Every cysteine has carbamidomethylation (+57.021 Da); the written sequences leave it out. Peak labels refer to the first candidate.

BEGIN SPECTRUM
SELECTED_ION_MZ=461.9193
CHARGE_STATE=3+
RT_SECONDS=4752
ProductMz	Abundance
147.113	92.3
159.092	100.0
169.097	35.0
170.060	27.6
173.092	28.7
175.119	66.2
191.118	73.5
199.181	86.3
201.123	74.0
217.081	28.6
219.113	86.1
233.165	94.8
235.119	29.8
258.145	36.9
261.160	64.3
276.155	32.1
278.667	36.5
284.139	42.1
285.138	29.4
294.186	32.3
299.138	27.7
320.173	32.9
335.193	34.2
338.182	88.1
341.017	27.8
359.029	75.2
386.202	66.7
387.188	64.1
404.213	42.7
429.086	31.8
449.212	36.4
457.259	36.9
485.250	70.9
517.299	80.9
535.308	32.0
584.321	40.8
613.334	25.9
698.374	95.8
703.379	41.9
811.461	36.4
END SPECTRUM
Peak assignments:
| m/z | ion |
|---|---|
| 147.113 | y1 |
| 276.155 | y2 |
| 404.213 | y3 |
| 517.299 | y4 |
| 703.379 | y5 |
| 201.123 | b2 |
| 338.182 | b3 |
| 485.250 | b4 |
| 584.321 | b5 |
| 258.145 | y2-18 |
| 386.202 | y3-18 |
| 387.188 | y3-17 |
| 320.173 | b3-18 |
| 457.259 | a4 |
| 284.139 | int PW |
| 159.092 | immonium W |
Proposed sequence: VTHFVPWIQEK
Estimated confidence: 99%
Modified residues: none
Chemical formula: C67H98N16O16
Calculated monoisotopic mass: 1382.7347 Da
Explained intensity: 45%
Cleavages seen: 9 of 10

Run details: The sample was sourced from Bombyx mori. Sample details: material: whole animal; time: egg, freshly laid (white); stage: egg. The protease here was trypsin. Which instrument and fragmentation? Orbitrap Exploris 480 and HCD.